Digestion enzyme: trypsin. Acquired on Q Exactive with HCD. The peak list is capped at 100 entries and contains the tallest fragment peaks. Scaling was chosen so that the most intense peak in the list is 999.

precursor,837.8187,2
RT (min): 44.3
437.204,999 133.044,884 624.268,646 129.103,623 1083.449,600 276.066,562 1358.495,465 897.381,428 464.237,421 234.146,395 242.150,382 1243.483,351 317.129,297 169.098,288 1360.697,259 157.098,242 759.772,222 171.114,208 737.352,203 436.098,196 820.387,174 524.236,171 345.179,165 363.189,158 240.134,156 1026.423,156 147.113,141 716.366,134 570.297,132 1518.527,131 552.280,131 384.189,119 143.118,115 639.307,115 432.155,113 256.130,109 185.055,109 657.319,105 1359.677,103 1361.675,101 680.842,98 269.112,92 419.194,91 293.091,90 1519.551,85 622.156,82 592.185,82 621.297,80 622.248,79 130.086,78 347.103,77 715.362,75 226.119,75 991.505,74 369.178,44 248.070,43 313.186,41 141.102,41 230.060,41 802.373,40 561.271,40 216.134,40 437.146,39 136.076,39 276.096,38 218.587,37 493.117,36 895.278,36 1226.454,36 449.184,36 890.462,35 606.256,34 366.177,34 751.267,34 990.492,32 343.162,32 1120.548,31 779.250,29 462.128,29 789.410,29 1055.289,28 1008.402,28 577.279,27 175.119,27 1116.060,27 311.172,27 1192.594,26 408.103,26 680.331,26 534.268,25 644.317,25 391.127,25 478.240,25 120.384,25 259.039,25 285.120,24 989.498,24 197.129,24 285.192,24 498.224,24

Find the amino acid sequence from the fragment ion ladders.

The precursor is at m/z 837.8187, its charge is 2+, and its neutral mass is 1673.623 Da.

The y series goes from the C-terminus, and its starting value is water plus a proton (19.018):
y1 147.113: +128.095 = K
y2 234.146: +87.033 = S
y3 363.189: +129.043 = E
y4 464.237: +101.048 = T
y5 624.268: +160.031 = C(+57.02)
y6 737.352: +113.084 = L/I
y7 897.381: +160.029 = C(+57.02)
y8 1026.423: +129.042 = E
y9 1083.449: +57.026 = G
y10 1243.483: +160.034 = C(+57.02)
y11 1358.495: +115.012 = D
y12 1518.527: +160.032 = C(+57.02)
The whole peptide (MH+) lies 156.10 above the last y ion, matching a mass that would fit R, or G + V

b ladder from the N-terminus, baseline proton = 1.007:
b? 157.098: +156.091 = a mass that would fit R, or G + V
b? 317.129: +160.031 = C(+57.02)
b? 432.155: +115.026 = D
b? 592.185: +160.030 = C(+57.02)

Sequence with mass gaps: [156.091 Da]C[Carbamidomethyl]DC[Carbamidomethyl]GEC[Carbamidomethyl]LC[Carbamidomethyl]TESK. Mass does not tell L from I, so L stands for either.

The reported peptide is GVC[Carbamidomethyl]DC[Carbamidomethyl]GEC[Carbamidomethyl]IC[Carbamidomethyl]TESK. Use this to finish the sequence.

The gap of 156.091 is GV, calculated 156.090.
Whole peptide: calculated 1673.615 Da, measured 1673.623.

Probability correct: 0.99
Peaks accounted for:
* 147.11 = y1
* 234.15 = y2
* 363.19 = y3
* 464.24 = y4
* 624.27 = y5
* 737.35 = y6
* 897.38 = y7
* 1026.42 = y8
* 1083.45 = y9
* 1243.48 = y10
* 622.25 = y10^2
* 1358.50 = y11
* 1518.53 = y12
* 759.77 = y12^2
* 157.10 = b2
* 317.13 = b3
* 432.16 = b4
* 592.19 = b5
* 130.09 = y1-NH3
* 216.13 = y2-H2O
* 345.18 = y3-H2O
* 606.26 = y5-H2O
* 1226.45 = y10-NH3
* 751.27 = y12-NH3^2
* 129.10 = a2
* 248.07 = internal C[Carbamidomethyl]D-CO
* 276.07 = internal C[Carbamidomethyl]D
* 347.10 = internal C[Carbamidomethyl]GE
* 391.13 = internal C[Carbamidomethyl]TE
* 436.10 = internal C[Carbamidomethyl]DC[Carbamidomethyl]
* 462.13 = internal DC[Carbamidomethyl]GE
* 493.12 = internal C[Carbamidomethyl]DC[Carbamidomethyl]G
* 133.04 = immonium C(cam)